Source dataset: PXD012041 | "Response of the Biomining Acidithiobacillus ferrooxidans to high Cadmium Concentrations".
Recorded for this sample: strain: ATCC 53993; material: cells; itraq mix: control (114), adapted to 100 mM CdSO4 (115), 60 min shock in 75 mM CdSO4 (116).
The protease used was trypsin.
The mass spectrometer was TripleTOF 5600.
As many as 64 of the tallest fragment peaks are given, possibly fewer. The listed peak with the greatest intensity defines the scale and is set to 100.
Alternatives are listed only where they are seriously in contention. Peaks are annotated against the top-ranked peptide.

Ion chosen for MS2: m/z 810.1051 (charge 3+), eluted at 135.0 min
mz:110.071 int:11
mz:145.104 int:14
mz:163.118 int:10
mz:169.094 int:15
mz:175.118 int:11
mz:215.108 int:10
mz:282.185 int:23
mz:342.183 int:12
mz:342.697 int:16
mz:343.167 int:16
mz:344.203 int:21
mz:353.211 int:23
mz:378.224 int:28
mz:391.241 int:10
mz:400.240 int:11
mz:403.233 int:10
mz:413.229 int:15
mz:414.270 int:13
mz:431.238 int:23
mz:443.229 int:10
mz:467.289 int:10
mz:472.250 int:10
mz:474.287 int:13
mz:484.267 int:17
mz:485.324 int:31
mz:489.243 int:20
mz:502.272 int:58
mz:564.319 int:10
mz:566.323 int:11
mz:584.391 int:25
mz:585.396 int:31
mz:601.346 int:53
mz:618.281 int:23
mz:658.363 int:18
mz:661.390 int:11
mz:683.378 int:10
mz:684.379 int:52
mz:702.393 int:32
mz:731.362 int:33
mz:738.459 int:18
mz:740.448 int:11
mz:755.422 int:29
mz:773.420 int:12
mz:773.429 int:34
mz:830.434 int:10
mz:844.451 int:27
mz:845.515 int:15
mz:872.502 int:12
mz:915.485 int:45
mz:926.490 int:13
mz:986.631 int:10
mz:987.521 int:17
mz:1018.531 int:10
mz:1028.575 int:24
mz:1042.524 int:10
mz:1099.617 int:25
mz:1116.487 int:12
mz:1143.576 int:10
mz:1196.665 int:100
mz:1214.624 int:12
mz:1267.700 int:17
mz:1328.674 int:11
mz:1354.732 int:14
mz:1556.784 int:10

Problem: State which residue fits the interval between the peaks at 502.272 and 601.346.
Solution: The residue mass of valine (V) is 99.068, which matches the gap of 99.074.

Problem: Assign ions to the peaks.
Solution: {"y11": 1196.665, "b5": 502.272, "b6": 601.346, "b7-H2O": 684.379, "y8": 915.485, "b8": 773.429, "y6": 731.362, "b7": 702.393, "b8-H2O": 755.422, "y7": 844.451, "y10": 1099.617, "y9": 1028.575, "y5": 618.281, "b4": 431.238, "b3": 344.203, "y4": 489.243, "y12": 1267.700, "b10": 987.521, "b5-H2O": 484.267, "y3-NH3": 343.167, "b4-H2O": 413.229, "y13": 1354.732, "b13-H2O": 1214.624, "b9": 872.502, "y1": 175.118, "y15": 1556.784, "b12-H2O": 1143.576}

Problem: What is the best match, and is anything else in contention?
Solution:
1. (itraq4)-AGASAVTAVDSSAPALAILEENAR - 99%